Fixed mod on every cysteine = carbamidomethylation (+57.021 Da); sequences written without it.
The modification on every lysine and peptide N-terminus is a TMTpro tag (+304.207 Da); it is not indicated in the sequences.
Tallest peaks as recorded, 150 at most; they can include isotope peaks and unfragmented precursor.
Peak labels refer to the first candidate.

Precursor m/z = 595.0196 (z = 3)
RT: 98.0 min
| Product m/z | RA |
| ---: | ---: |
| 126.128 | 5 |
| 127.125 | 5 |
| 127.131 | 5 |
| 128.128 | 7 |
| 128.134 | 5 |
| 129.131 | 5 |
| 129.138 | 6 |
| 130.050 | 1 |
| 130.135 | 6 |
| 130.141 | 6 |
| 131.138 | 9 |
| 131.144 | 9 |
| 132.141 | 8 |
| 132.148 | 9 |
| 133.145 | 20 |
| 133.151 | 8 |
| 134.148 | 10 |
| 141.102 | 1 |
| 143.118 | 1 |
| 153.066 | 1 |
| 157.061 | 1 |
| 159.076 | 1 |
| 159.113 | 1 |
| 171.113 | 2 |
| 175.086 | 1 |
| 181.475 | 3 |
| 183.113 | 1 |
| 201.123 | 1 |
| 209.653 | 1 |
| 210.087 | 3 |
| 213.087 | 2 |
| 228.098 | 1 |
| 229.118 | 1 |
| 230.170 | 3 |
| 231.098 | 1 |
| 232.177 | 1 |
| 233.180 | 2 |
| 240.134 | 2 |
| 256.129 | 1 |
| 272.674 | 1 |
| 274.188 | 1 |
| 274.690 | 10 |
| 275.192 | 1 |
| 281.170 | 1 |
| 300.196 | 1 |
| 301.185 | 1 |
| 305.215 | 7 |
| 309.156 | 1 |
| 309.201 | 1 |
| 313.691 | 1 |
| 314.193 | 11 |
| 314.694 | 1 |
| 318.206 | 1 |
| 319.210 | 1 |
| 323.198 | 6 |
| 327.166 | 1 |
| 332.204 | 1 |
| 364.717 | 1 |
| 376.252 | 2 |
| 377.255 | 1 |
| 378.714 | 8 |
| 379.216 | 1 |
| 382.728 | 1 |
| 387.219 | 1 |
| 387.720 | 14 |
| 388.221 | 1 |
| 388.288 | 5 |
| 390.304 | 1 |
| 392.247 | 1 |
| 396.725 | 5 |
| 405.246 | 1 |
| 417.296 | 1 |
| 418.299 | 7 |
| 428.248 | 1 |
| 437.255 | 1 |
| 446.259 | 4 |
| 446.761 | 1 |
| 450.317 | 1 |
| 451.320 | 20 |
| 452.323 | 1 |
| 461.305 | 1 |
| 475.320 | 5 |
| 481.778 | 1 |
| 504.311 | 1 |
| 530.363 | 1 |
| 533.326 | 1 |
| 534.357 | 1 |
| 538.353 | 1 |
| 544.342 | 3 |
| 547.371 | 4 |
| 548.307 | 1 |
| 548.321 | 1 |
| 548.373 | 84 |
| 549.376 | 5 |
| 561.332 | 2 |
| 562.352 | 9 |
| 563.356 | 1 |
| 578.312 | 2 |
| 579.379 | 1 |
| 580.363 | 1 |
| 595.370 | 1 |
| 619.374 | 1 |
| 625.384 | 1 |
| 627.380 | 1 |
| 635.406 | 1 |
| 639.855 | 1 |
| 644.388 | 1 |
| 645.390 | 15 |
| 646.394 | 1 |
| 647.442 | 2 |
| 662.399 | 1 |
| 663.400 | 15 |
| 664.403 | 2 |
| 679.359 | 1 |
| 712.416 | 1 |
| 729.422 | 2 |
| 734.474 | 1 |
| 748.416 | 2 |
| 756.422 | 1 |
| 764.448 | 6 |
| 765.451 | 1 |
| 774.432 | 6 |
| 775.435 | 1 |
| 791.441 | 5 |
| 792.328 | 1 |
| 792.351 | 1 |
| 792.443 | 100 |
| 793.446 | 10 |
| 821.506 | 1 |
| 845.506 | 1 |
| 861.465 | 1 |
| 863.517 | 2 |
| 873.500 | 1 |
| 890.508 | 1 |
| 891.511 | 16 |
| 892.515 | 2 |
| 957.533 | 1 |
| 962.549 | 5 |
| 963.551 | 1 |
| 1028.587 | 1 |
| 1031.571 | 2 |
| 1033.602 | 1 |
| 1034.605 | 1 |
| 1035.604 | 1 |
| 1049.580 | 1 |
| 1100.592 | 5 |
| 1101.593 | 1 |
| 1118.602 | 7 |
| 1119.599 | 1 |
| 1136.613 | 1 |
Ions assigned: y1 +K 451.320; y2 +P 548.373; y2 2+ 274.690; y3 +V 647.442; y4 +S 734.474; y5 +S 821.506; b1 +L 418.299; b2 +G 475.320; b3 +S 562.352; b4 +T 663.400; b5 +E 792.443; b6 +V 891.511; b7 +A 962.549; b8 +S 1049.580; b9 +S 1136.613; y2-H2O 530.363; b3-H2O 544.342; b4-H2O 645.390; b5-H2O 774.432; b6-H2O 873.500; b8-H2O 1031.571; b9-H2O 1118.602; a1 390.304; a3 534.357; a4 635.406; a5 764.448; a6 863.517; int. VA-CO 143.118; int. AS 159.076; int. VA 171.113; int. EV-CO 201.123; int. TE-H2O 213.087; int. EV 229.118; int. TE 231.098; intact tag 305.215; reporter 126.128; reporter 127.125; reporter 127.131; reporter 128.128; reporter 128.134; reporter 129.131; reporter 129.138; reporter 130.135; reporter 130.141; reporter 131.138; reporter 131.144; reporter 132.141; reporter 132.148; reporter 133.145; reporter 133.151; reporter 134.148; y2 2+ isotope 275.192; y1 isotope 452.323; y2 isotope 549.376; b3 isotope 563.356; b4-H2O isotope 646.394; b4 isotope 664.403; a5 isotope 765.451; b5-H2O isotope 775.435; b5 isotope 793.446; b6 isotope 892.515; b7 isotope 963.551; b9-H2O isotope 1119.599
First choice: LGSTEVASSVPK
Match confidence: 99%
Elemental formula: C66[13C]14H137N15[15N]4O25 | Monoisotopic mass: 1782.0384 Da | Mass error: -0.8 ppm | Share of listed intensity explained: 78% | Bond coverage: 11 of 11 | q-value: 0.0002 | Protein match: YTH domain-containing family protein 2 (Ythdf2, Q91YT7) | Location: 194-205 | Protein's organism: Mus musculus | Precursor neutral mass: 1782.037 Da | Order not shown by the fragments: none

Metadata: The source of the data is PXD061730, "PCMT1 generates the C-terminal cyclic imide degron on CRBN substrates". The study covers Homo sapiens and Mus musculus. Experimental condition: run type: fraction series; material: hippocampus; tmt channels: wild type and Crbn knockout mice (4 each); fraction: 10. Digestion of the proteins employed trypsin. Run on Orbitrap Eclipse, fragmented with HCD.